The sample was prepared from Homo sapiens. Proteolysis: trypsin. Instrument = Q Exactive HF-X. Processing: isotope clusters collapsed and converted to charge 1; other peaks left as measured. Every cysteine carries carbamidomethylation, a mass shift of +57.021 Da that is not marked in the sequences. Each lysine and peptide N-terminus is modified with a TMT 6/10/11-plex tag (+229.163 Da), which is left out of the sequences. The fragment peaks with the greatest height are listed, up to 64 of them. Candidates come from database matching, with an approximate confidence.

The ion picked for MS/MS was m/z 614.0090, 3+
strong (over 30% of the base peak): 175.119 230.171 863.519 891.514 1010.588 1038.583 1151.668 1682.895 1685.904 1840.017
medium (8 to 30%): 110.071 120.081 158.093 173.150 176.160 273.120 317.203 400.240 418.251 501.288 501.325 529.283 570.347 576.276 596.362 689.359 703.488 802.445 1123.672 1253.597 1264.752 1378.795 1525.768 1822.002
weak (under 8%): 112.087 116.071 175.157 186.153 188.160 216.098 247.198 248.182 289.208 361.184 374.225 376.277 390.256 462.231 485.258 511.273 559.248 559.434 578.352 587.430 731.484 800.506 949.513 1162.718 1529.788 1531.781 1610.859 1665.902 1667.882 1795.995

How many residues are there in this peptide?
Its length is 12 residues.

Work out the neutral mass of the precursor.
The m/z less the proton mass (1.00728), all multiplied by 3, is 1839.005 Da.

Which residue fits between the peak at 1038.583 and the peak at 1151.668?
Peak-to-peak difference 113.085; matches leucine or isoleucine (L/I), residue mass 113.084.

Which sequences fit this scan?
KGSCFLINTADR - 99%

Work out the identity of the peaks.
175.119 y1, 361.184 y3, 462.231 y4, 576.276 y5, 689.359 y6, 802.445 y7, 949.513 y8, 1253.597 y11, 587.430 b1, 731.484 b3, 891.514 b4, 1038.583 b5, 1151.668 b6, 1264.752 b7, 1378.795 b8, 1665.902 b11, 158.093 y1-NH3, 273.120 y2-NH3, 559.248 y5-NH3, 559.434 a1, 703.488 a3, 863.519 a4, 1010.588 a5, 1123.672 a6, 1840.017 precursor, 216.098 internal NT, 112.087 imm R-NH3, 120.081 imm F, 230.171 whole tag

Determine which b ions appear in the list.
b1, b3, b4, b5, b6, b7, b8 and b11.

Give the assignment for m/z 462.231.
m/z 462.231: y4, the last 4 residues (TADR), charge 1+.

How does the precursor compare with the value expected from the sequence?
The theoretical value, m/z 614.0099, yields a relative error of -1.5 ppm.